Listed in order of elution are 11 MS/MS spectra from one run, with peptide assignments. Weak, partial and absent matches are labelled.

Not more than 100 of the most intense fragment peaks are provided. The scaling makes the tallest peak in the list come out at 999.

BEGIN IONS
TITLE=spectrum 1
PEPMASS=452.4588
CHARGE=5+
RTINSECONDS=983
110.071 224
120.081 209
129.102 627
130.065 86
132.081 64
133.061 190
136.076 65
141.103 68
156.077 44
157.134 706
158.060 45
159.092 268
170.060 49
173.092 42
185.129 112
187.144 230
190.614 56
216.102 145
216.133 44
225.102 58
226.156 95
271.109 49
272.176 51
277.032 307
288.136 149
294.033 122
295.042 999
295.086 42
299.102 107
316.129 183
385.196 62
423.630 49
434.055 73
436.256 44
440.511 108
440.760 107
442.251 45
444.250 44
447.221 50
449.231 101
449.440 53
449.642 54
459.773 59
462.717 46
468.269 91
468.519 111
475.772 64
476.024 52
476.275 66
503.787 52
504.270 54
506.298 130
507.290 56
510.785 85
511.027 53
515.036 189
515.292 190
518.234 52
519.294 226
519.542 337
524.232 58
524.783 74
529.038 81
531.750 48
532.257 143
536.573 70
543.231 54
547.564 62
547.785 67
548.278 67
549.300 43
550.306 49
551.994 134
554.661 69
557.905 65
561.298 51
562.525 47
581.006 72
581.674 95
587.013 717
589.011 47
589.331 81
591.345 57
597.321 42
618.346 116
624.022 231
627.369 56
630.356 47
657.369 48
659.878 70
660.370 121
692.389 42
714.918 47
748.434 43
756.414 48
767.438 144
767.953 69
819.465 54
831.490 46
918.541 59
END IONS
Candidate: ALWEPKSKNASKVANKGKSKS
Confidence: good, 90%
Monoisotopic mass: 2257.2543 Da
Intensity explained: 22%
Taxon: Homo sapiens
Ions assigned: 157.134 -> a2 | 159.092 -> W immonium | 185.129 -> b2 | 216.133 -> y2-H2O | 459.773 -> y9^2 | 506.298 -> y5 | 554.661 -> y16^3 | 587.013 -> y17^3 | 659.878 -> y13^2 | 714.918 -> y14-H2O^2 | 748.434 -> y7 | 767.438 -> y15^2 | 819.465 -> y8 | 831.490 -> y16^2 | 918.541 -> y9

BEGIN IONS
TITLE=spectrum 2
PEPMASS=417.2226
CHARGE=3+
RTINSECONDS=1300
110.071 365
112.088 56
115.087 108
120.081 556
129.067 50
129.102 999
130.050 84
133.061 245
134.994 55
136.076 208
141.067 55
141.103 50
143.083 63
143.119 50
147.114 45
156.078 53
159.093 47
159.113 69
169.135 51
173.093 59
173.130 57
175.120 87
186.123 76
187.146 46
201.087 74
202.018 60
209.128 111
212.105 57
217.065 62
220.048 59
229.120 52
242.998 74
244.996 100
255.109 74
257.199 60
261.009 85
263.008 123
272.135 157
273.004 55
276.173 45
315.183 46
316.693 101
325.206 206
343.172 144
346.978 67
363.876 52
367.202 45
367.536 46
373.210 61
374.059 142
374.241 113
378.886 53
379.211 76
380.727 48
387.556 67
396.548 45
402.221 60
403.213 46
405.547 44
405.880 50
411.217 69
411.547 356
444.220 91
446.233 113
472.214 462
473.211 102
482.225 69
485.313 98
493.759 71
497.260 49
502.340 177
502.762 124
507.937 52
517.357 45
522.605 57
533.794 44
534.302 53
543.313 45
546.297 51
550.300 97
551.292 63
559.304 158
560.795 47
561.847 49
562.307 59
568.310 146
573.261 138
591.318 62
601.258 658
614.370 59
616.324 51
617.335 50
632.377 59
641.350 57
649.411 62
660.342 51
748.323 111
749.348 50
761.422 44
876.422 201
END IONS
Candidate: DRAEEFKKLN
Confidence: firm, 99%
Monoisotopic mass: 1248.6463 Da
Intensity explained: 47%
Taxon: Homo sapiens
Ions assigned: 112.088 -> R-NH3 immonium | 120.081 -> F immonium | 133.061 -> y1 | 173.093 -> int(AE-CO) | 201.087 -> int(AE) | 229.120 -> y2-NH3 | 255.109 -> b2-NH3 | 257.199 -> int(KK) | 272.135 -> b2 | 276.173 -> int(FK) | 315.183 -> a3 | 316.693 -> y5-NH3^2 | 325.206 -> y5^2 | 343.172 -> b3 | 374.241 -> y3 | 380.727 -> y6-H2O^2 | 411.217 -> precursor-H2O^3 | 411.547 -> precursor-NH3^3 | 444.220 -> a4 | 472.214 -> b4 | 485.313 -> y4-NH3 | 493.759 -> b8-H2O^2 | 502.340 -> y4 | 502.762 -> b8^2 | 550.300 -> b9-H2O^2 | 559.304 -> b9^2 | 573.261 -> a5 | 601.258 -> b5 | 632.377 -> y5-NH3 | 649.411 -> y5 | 748.323 -> b6 | 761.422 -> y6-NH3 | 876.422 -> b7

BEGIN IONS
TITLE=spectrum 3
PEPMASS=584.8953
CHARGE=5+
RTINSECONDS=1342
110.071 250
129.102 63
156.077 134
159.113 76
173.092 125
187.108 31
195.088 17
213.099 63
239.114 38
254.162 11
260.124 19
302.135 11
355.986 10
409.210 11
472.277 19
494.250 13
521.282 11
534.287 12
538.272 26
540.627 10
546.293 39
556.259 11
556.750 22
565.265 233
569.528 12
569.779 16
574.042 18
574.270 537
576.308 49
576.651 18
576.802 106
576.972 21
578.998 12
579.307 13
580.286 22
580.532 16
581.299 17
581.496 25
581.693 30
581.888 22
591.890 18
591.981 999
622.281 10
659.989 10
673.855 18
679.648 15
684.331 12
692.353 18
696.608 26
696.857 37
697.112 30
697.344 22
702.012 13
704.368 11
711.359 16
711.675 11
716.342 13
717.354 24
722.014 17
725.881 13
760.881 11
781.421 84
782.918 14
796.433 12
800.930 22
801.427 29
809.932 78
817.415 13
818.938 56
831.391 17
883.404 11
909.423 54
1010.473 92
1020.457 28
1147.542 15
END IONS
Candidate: HTMRYKSQDPRNPHNDRFVLSKGH
Confidence: good, 90%
Monoisotopic mass: 2919.4423 Da
Intensity explained: 60%
Taxon: Homo sapiens
Ions assigned: 110.071 -> H immonium | 156.077 -> y1 | 195.088 -> y2-H2O | 213.099 -> y2 | 239.114 -> b2 | 254.162 -> int(PR) | 409.210 -> b6^2 | 472.277 -> y8^2 | 521.282 -> y9-NH3^2 | 565.265 -> b9-H2O^2 | 574.270 -> b9^2 | 579.307 -> int(MRYK) | 581.299 -> precursor-H2O^5 | 581.496 -> precursor-NH3^5 | 581.693 -> precursor-NH3^5 isotope | 591.981 -> y15^3 | 817.415 -> b6 | 1147.542 -> b9

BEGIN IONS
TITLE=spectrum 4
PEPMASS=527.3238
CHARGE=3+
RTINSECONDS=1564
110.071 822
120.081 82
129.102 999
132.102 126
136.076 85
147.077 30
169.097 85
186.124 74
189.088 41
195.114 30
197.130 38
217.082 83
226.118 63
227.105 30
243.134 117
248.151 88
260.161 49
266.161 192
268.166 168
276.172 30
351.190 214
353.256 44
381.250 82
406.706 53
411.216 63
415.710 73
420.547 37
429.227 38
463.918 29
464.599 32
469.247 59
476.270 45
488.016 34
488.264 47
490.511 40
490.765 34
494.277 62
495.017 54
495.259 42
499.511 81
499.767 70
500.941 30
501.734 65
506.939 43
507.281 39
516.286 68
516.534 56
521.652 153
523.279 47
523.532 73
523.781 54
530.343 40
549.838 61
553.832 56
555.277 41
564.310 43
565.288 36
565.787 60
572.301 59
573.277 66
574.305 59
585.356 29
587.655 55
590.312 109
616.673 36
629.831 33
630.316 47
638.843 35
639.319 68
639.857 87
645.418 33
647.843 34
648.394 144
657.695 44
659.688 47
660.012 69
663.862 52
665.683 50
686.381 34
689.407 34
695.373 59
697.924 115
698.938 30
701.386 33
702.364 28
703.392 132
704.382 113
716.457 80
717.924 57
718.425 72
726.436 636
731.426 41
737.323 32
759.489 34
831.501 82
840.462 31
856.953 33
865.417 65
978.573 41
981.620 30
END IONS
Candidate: KGVGTRHKALIRIM
Confidence: good, 90%
Monoisotopic mass: 1578.9504 Da
Intensity explained: 30%
Taxon: Homo sapiens
Ions assigned: 110.071 -> H immonium | 169.097 -> b2-NH3 | 186.124 -> b2 | 268.166 -> b3-NH3 | 521.652 -> precursor-NH3^3 | 645.418 -> y5 | 648.394 -> y11^2 | 689.407 -> y12-NH3^2 | 697.924 -> y12^2 | 716.457 -> y6 | 717.924 -> y13-NH3^2 | 718.425 -> b7-H2O | 726.436 -> y13^2 | 981.620 -> y8

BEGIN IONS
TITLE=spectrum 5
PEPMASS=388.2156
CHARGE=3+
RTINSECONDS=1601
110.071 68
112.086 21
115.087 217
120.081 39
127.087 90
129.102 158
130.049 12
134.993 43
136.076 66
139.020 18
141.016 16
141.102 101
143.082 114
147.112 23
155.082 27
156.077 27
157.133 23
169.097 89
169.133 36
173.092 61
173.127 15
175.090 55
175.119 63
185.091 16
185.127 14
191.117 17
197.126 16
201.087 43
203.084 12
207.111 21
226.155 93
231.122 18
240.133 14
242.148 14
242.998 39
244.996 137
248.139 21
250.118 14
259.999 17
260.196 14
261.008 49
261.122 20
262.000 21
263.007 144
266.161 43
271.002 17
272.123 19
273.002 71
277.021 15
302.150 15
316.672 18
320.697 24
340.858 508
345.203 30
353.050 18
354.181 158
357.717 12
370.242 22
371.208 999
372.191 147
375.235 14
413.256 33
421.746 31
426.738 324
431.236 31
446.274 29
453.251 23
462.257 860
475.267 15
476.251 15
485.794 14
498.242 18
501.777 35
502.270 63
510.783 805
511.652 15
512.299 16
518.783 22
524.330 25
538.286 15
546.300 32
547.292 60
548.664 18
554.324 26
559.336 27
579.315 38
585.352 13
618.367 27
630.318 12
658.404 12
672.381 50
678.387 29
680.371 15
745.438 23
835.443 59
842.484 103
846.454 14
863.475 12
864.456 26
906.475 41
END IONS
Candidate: AAPAYSRALSR
Confidence: firm, 99%
Monoisotopic mass: 1161.6255 Da
Intensity explained: 46%
Taxon: Homo sapiens
Ions assigned: 112.086 -> R-NH3 immonium | 115.087 -> a2 | 136.076 -> Y immonium | 143.082 -> b2 | 175.119 -> y1 | 240.133 -> b3 | 340.858 -> y9^3 | 345.203 -> y6^2 | 375.235 -> y3 | 426.738 -> y7^2 | 446.274 -> y4 | 453.251 -> y8-H2O^2 | 462.257 -> y8^2 | 501.777 -> y9-H2O^2 | 502.270 -> y9-NH3^2 | 510.783 -> y9^2 | 546.300 -> y10^2 | 585.352 -> y5-NH3 | 672.381 -> y6-NH3 | 835.443 -> y7-NH3 | 906.475 -> y8-NH3

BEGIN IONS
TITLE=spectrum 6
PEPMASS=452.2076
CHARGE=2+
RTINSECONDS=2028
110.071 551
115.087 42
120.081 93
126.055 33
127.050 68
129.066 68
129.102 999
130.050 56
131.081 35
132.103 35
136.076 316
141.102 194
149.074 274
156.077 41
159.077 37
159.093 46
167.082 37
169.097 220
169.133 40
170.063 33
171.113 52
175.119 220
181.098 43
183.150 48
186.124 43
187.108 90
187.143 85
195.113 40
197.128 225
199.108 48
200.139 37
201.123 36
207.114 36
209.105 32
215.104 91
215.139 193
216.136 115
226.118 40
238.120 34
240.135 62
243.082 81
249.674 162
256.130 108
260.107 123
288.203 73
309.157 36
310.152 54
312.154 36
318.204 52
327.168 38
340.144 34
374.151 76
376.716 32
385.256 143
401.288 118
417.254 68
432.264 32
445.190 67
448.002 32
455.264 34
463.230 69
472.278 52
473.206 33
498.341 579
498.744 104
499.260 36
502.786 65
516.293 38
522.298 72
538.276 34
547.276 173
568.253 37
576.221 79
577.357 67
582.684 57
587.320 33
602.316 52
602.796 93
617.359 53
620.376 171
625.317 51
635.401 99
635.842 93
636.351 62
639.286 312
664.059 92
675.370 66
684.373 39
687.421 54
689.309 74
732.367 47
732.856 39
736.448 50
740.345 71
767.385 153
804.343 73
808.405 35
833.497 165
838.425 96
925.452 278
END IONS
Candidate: VDLMAHM[Oxidation]A
Confidence: good, 90%
Monoisotopic mass: 902.3990 Da
Intensity explained: 13%
Taxon: Homo sapiens
Ions assigned: 110.071 -> H immonium | 187.108 -> a2 | 215.104 -> b2 | 310.152 -> y3-CH4SO | 374.151 -> y3 | 445.190 -> y4 | 576.221 -> y5 | 625.317 -> y6-CH4SO | 689.309 -> y6 | 740.345 -> y7-CH4SO | 804.343 -> y7

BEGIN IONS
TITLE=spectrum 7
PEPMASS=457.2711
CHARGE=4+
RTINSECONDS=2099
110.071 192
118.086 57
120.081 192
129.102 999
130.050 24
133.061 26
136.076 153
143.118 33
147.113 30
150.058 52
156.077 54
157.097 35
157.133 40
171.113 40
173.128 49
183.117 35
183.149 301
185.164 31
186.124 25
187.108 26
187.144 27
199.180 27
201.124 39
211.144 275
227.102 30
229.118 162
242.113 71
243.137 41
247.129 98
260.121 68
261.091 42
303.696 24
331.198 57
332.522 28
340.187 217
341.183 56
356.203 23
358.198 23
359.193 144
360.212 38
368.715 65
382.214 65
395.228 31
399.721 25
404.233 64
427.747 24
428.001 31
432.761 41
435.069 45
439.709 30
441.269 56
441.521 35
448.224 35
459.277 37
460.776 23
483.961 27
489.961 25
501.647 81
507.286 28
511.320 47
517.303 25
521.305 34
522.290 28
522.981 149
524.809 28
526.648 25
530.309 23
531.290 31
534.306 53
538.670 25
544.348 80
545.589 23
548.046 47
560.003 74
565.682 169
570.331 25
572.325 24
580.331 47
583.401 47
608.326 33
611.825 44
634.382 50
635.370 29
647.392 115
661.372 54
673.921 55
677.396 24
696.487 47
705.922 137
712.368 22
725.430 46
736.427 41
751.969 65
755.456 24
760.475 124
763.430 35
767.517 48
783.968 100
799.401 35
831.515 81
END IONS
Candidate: MKGVGTRHKALIRIM[Oxidation]V
Confidence: firm, 99%
Monoisotopic mass: 1825.0542 Da
Intensity explained: 23%
Taxon: Homo sapiens
Ions assigned: 110.071 -> H immonium | 118.086 -> y1 | 201.124 -> y2-CH4SO | 332.522 -> b9^3 | 356.203 -> b10^3 | 441.269 -> precursor-CH4SO^4 | 441.521 -> precursor-CH4SO^4 isotope | 522.981 -> y14^3 | 534.306 -> y4 | 565.682 -> y15^3 | 570.331 -> b15^3 | 647.392 -> y5 | 673.921 -> y12-CH4SO^2 | 705.922 -> y12^2 | 751.969 -> y14-CH4SO^2 | 755.456 -> y13^2 | 760.475 -> y6 | 767.517 -> y7-CH4SO | 783.968 -> y14^2 | 831.515 -> y7

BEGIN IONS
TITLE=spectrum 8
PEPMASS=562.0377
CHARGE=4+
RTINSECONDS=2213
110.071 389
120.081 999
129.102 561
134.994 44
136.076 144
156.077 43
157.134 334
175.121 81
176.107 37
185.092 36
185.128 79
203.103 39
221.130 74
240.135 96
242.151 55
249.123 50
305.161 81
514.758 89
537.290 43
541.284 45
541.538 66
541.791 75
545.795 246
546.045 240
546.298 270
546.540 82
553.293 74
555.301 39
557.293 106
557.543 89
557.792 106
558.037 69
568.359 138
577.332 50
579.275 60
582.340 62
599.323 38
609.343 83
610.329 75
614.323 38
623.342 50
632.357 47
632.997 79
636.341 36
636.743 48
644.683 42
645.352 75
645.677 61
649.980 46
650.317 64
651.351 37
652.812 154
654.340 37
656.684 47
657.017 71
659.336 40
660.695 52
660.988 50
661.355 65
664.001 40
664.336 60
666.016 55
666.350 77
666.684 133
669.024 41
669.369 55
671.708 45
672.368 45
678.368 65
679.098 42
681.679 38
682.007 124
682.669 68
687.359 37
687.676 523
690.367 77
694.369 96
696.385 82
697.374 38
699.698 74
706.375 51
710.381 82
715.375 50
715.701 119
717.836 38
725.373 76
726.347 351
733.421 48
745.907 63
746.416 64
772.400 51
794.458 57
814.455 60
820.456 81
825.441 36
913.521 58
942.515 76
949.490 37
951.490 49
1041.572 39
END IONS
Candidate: AILRNPEFFEHRKEERCA
Confidence: firm, 99%
Monoisotopic mass: 2244.1222 Da
Intensity explained: 38%
Taxon: Homo sapiens
Ions assigned: 110.071 -> H immonium | 120.081 -> F immonium | 157.134 -> a2 | 185.128 -> b2 | 514.758 -> y8^2 | 557.543 -> precursor-H2O^4 | 557.792 -> precursor-H2O^4 isotope | 568.359 -> b5 | 579.275 -> y9^2 | 632.997 -> b15^3 | 649.980 -> y15^3 | 650.317 -> y15^3 isotope | 652.812 -> y10^2 | 687.676 -> y16^3 | 717.836 -> y11-NH3^2 | 725.373 -> y17^3 | 726.347 -> y11^2 | 794.458 -> b7

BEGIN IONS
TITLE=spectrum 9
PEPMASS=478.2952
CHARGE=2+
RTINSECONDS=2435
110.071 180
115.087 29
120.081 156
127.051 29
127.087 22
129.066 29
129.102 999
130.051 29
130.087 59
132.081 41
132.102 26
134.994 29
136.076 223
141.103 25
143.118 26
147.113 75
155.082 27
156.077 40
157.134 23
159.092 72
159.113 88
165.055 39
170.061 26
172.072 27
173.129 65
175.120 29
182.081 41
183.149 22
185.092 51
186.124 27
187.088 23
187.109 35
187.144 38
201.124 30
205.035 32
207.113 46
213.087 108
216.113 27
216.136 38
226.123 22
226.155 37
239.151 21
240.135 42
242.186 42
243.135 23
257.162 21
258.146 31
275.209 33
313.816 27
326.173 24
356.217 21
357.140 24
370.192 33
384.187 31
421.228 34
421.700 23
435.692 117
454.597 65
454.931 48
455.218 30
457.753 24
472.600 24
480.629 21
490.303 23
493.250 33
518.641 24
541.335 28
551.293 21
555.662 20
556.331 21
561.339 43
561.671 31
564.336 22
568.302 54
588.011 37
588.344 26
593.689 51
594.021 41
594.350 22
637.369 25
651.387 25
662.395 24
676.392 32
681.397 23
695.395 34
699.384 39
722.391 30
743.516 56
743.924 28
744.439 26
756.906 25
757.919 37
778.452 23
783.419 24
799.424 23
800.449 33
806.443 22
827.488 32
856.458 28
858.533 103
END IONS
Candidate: PDLEILKK
Confidence: good, 90%
Monoisotopic mass: 954.5750 Da
Intensity explained: 33%
Taxon: Homo sapiens
Ions assigned: 129.102 -> y1-H2O | 130.087 -> y1-NH3 | 147.113 -> y1 | 185.092 -> a2 | 213.087 -> b2 | 275.209 -> y2 | 326.173 -> b3 | 455.218 -> b4 | 568.302 -> b5 | 681.397 -> b6 | 743.516 -> y6 | 858.533 -> y7

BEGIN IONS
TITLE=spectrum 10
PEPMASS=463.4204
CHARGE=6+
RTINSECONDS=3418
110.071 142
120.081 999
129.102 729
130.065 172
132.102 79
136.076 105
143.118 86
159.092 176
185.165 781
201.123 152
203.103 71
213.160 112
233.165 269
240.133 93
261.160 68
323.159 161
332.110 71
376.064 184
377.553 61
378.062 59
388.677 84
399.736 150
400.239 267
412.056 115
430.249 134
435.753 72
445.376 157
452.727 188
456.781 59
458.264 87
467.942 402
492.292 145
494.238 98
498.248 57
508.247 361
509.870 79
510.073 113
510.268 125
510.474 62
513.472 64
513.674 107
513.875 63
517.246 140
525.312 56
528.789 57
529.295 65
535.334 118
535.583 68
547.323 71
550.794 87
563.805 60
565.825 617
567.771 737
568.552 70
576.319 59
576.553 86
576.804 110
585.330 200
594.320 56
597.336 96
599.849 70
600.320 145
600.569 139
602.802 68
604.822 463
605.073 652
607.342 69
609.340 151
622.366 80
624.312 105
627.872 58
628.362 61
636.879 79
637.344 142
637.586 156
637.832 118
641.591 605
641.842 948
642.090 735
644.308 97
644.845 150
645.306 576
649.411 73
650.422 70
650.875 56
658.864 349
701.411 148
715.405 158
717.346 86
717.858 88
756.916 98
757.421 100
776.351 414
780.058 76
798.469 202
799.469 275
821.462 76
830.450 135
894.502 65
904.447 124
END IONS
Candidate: VIFINTRRKVDWLTEKMHARDF
Confidence: tentative, 45%
Other contenders: VIFLNTRRKVDWLTEKMHARDF (tentative, 45%)
Ions assigned (best match): 110.071 -> H immonium | 120.081 -> F immonium | 159.092 -> W immonium | 185.165 -> a2 | 213.160 -> b2 | 323.159 -> y5^2 | 388.677 -> y6^2 | 452.727 -> y7^2 | 492.292 -> b8-NH3^2 | 508.247 -> y4 | 517.246 -> y8^2 | 567.771 -> y9^2 | 624.312 -> y10^2 | 645.306 -> y5 | 717.346 -> y11^2 | 776.351 -> y6 | 904.447 -> y7

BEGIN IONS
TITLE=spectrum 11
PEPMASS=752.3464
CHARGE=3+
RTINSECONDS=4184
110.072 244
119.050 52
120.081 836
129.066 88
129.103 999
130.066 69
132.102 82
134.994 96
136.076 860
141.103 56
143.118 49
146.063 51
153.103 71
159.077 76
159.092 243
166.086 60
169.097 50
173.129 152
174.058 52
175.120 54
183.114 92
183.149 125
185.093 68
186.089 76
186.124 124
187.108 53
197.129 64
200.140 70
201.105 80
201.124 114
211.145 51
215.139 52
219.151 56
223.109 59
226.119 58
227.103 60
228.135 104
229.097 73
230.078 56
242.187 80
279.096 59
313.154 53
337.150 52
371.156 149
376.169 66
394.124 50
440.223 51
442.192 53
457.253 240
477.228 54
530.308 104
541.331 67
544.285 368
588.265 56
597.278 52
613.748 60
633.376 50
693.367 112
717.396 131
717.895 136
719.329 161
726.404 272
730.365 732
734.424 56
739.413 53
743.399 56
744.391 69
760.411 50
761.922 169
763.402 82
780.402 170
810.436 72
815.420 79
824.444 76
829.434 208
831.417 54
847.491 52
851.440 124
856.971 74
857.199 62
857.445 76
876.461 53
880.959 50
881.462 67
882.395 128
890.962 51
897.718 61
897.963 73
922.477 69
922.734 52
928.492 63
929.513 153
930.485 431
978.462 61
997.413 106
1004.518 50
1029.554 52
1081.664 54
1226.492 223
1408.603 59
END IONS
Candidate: [Acetyl]-MFRNQYDNDVTVWSPQGR
Confidence: firm, 99%
Monoisotopic mass: 2254.0226 Da
Intensity explained: 46%
Taxon: Homo sapiens
Ions assigned: 120.081 -> F immonium | 136.076 -> Y immonium | 146.063 -> a1 | 159.092 -> W immonium | 173.129 -> int(VT-CO) | 174.058 -> b1 | 175.120 -> y1 | 183.114 -> int(VT-H2O) | 185.093 -> int(SP) | 186.089 -> int(QG) | 201.124 -> int(VT) | 226.119 -> int(PQ) | 230.078 -> int(DN) | 279.096 -> int(YD) | 440.223 -> y4-NH3 | 457.253 -> y4 | 477.228 -> b3 | 544.285 -> y5 | 613.748 -> b9^2 | 719.329 -> b5 | 730.365 -> y6 | 829.434 -> y7 | 882.395 -> b6 | 930.485 -> y8 | 997.413 -> b7 | 1029.554 -> y9 | 1226.492 -> b9 | 1408.603 -> b11-H2O

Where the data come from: Species listed for the study: Escherichia coli and Homo sapiens. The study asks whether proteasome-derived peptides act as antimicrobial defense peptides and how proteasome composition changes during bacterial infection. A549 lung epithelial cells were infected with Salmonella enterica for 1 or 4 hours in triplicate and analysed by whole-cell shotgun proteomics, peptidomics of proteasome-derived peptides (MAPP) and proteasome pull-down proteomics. Experimental condition: strain: A549; material: cells. Note that the peptides were measured with no protease digestion. Spectra from Orbitrap Exploris 480, fragmentation method HCD.